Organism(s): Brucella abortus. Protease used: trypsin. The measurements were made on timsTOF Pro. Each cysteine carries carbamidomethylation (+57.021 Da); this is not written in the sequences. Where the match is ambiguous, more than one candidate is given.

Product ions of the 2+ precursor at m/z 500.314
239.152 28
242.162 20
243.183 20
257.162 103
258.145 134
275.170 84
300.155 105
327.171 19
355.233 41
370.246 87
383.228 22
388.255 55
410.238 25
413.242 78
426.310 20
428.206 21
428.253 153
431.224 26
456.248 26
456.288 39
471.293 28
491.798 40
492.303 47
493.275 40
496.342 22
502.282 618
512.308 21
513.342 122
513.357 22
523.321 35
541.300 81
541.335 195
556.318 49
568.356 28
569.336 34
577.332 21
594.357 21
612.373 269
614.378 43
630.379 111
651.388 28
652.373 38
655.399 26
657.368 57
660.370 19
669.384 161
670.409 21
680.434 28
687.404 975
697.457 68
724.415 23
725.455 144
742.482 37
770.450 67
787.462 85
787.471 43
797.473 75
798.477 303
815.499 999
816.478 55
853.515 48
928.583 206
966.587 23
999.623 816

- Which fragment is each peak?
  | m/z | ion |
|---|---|
| 275.170 | y2 +QK |
| 388.255 | y3 +I |
| 630.379 | y5 +EL |
| 687.404 | y6 +G |
| 815.499 | y7 +K |
| 928.583 | y8 +L |
| 370.246 | b4 |
| 612.373 | b6 +EL |
| 725.455 | b7 +I |
| 853.515 | b8 +Q |
| 257.162 | y2-18 |
| 258.145 | y2-17 |
| 798.477 | y7-17 |
| 594.357 | b6-18 |
| 697.457 | a7 |
| 491.798 | precursor-17^2+ |
| 999.623 | precursor |
| 300.155 | internal GEL |
| 355.233 | internal LIQ |
| 413.242 | internal GELI |
| 428.253 | internal LKGE |
| 492.303 | precursor-17^2+ 13C |

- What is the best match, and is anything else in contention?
  ALKGELIQK
Chance of being right: 0.99

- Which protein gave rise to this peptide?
  DUF2059 domain-containing protein (BruAb1_1016, Q57DB8), residues 62 to 70.